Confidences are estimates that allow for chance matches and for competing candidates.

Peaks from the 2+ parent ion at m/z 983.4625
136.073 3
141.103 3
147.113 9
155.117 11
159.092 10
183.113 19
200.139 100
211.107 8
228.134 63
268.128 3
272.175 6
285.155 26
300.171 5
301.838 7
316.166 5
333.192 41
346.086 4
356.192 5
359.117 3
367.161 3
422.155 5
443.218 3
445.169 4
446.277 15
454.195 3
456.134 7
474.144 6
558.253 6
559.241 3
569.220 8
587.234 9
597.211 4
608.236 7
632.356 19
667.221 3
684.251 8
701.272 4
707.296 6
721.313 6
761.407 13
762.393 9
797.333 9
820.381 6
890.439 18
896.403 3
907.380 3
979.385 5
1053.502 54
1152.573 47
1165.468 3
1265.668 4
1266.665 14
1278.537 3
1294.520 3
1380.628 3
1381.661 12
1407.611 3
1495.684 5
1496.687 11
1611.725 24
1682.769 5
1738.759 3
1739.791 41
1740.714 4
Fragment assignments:
y1 +K 147.11
y2 +W 333.19
y3 +I 446.28
y4 +W 632.36
y5 +E 761.41
y6 +E 890.44
y7 +Y 1053.50
y8 +V 1152.57
y9 +I 1265.67
b2 +NL 228.13
b3 +G 285.16
b4 +A 356.19
b7 +DDD 701.27
y2-NH3 316.17
b2-NH3 211.11
b3-NH3 268.13
b5-NH3 454.20
b6-NH3 569.22
b7-NH3 684.25
b8-NH3 797.33
b9-NH3 896.40
a2 200.14
internal WI-CO 272.18
internal WI 300.17
internal DDD 346.09
internal GADD 359.12
internal YEE 422.16
internal EEW 445.17
internal EEWI 558.25
internal YEEW 608.24
imm Y 136.07
imm W 159.09
Ranking:
  NLGADDDIVYEEWIWK | near certain
Modifications: none
Chemical formula: C91H128N20O29
Calculated monoisotopic mass: 1964.9156 Da
Error: -2.6 ppm
Intensity explained: 68%
Backbone bonds with an ion: 12 of 15
Source protein: Amine oxidase (SMACR_05665, A0A8S8ZLH3)
Location: 221-236
Species: Sordaria macrospora
Precursor neutral mass: 1964.910 Da
Residues whose order the peaks leave open: N1-L2

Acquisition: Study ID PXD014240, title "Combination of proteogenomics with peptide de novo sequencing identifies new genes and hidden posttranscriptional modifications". Source organism: Sordaria macrospora. Experimental condition: strain: R19027 (wild type); genotype: wild type; genome: PRJNA391581; material: mycelium; time: 7 days; medium: BMM liquid medium; method: trypsin digestion, pH 8. Proteins were cut into peptides with trypsin.